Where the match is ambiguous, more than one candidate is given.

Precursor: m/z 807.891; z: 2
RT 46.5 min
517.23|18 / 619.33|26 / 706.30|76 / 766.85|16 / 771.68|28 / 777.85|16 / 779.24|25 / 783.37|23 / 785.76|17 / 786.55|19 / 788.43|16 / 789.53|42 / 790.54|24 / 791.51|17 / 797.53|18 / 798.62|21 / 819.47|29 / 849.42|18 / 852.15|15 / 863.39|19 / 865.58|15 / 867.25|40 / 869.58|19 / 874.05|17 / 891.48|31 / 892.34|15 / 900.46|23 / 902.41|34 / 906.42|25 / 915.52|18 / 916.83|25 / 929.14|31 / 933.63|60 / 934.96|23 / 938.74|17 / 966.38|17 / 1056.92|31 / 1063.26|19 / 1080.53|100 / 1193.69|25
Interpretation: EYEIFNLSDLESR
Assignment confidence: likely
Alternative assignments: EYEIFNISDLESR [long shot]
I/L variants: identical fragment masses.
Measured neutral mass: 1613.767 Da
Ion assignments under the best match:
517.23|18 "b4-H2O" / 619.33|26 "y5" / 706.30|76 "y6" / 766.85|16 "none" / 771.68|28 "none" / 777.85|16 "none" / 779.24|25 "none" / 783.37|23 "none" / 785.76|17 "none" / 786.55|19 "none" / 788.43|16 "none" / 789.53|42 "none" / 790.54|24 "none" / 791.51|17 "none" / 797.53|18 "none" / 798.62|21 "none" / 819.47|29 "y7" / 849.42|18 "none" / 852.15|15 "none" / 863.39|19 "none" / 865.58|15 "none" / 867.25|40 "none" / 869.58|19 "none" / 874.05|17 "none" / 891.48|31 "b7-H2O" / 892.34|15 "b7-H2O+i" / 900.46|23 "none" / 902.41|34 "none" / 906.42|25 "none" / 915.52|18 "y8-H2O" / 916.83|25 "none" / 929.14|31 "none" / 933.63|60 "y8" / 934.96|23 "none" / 938.74|17 "none" / 966.38|17 "none" / 1056.92|31 "none" / 1063.26|19 "none" / 1080.53|100 "y9" / 1193.69|25 "y10"

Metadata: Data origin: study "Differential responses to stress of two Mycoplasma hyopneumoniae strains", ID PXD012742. The study covers Mesomycoplasma hyopneumoniae J and Mesomycoplasma hyopneumoniae 7448. Protein extracts TCA-acetone precipitated, urea solubilised, reduced, alkylated, trypsin digested, HLB desalted; nanoLC on PepMap C18 with Orbitrap Elite data-dependent top-15 MS/MS, two technical replicates per biological replicate. The sample: strain: 7448; treatment: control (no stress). Digestion of the proteins employed trypsin. Acquired on LTQ Orbitrap Elite with CID. Fragment m/z values are accurate only to about 0.5.